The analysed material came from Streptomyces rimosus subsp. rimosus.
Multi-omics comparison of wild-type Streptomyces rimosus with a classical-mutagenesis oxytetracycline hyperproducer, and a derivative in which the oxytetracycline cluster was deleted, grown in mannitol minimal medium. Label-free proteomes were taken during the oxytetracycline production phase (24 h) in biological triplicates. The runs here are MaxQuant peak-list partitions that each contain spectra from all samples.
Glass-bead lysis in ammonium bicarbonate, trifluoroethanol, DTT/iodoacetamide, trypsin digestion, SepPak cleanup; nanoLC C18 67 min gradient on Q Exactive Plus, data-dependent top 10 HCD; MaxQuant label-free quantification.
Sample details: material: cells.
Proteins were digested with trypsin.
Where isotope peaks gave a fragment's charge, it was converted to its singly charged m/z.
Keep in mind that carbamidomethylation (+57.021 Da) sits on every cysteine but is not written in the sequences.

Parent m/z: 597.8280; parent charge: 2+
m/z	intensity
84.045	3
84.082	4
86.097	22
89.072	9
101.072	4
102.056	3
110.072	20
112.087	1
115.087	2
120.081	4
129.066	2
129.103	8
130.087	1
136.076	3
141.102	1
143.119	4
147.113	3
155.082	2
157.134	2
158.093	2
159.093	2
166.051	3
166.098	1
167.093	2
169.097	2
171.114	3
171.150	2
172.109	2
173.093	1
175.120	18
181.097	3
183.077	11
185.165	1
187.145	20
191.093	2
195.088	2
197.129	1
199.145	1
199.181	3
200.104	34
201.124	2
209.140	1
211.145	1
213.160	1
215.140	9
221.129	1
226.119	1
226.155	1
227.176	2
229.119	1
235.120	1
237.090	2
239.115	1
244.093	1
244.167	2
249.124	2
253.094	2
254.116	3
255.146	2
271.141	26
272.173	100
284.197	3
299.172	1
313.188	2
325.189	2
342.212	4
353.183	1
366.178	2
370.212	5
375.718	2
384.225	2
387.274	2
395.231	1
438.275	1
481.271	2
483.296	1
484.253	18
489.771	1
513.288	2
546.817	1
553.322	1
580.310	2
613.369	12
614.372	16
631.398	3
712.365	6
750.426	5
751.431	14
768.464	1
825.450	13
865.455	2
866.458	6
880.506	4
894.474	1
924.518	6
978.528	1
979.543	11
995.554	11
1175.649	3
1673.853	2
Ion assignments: 84.05 -> Q-NH3 immonium | 86.10 -> L/I immonium | 101.07 -> Q immonium | 112.09 -> R-NH3 immonium | 143.12 -> internal AV-CO | 158.09 -> y(1)-NH3 | 171.11 -> internal AV | 172.11 -> a(2) | 175.12 -> y(1) | 183.08 -> b(2)-NH3 | 185.17 -> internal VL-CO | 199.18 -> internal LI-CO | 200.10 -> b(2) | 201.12 -> internal ID-CO | 213.16 -> internal VL | 227.18 -> internal LI | 229.12 -> internal ID | 254.12 -> b(3)-NH3 | 255.15 -> y(2)-NH3 | 271.14 -> b(3) | 272.17 -> y(2) | 284.20 -> internal AVL | 299.17 -> internal QAV | 342.21 -> a(4) | 353.18 -> b(4)-NH3 | 370.21 -> b(4) | 483.30 -> b(5) | 484.25 -> y(4) | 489.77 -> y(9)-NH3(2+) | 712.37 -> y(6) | 825.45 -> y(7) | 924.52 -> y(8) | 978.53 -> y(9)-NH3 | 995.55 -> y(9)
Call: AQAVLIDPDPR
Confidence: confident
Modifications: none; Molecular formula: C52H87N15O17; Calculated mass: 1193.6404 Da; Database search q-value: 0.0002; Protein match: Pentachlorophenol 4-monooxygenase (pcpB4, A0ABY3YST9); Protein positions: 348-358; Organism: Streptomyces rimosus; Neutral mass: 1193.641 Da; Stretches of unproven order: A1-Q2, I6-D7, P8-D9